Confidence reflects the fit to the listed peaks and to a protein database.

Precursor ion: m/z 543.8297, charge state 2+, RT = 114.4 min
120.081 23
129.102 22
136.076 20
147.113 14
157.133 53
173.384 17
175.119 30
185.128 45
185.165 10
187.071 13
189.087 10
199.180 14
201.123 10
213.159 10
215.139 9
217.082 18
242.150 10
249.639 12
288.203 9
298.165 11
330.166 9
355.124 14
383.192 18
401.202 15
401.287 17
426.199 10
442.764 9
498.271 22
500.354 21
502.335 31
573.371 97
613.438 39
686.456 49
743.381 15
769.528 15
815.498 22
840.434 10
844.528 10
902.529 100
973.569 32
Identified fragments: 175.119 (y1) | 288.203 (y2) | 401.287 (y3) | 502.335 (y4) | 573.371 (y5) | 686.456 (y6) | 815.498 (y7) | 902.529 (y8) | 973.569 (y9) | 185.128 (b2) | 401.202 (b4) | 442.764 (y8-H2O^2+) | 383.192 (b4-H2O) | 157.133 (a2) | 189.087 (internal SE-CO) | 215.139 (internal TI) | 217.082 (internal SE) | 330.166 (internal SEI)
Assignment: LASEIATILR - confident
Mods: none
Formula: C48H87N13O15
Calculated monoisotopic mass: 1085.6445 Da
Precursor mass error: +0.4 ppm
Explained intensity: 63%
Order not shown by the fragments: none

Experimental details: Sample conditions: organism: human gut microbiota; material: fecal microbes (stool). The peptides come from proteins digested with trypsin. Fragment spectra were generated by HCD and measured on Orbitrap Fusion.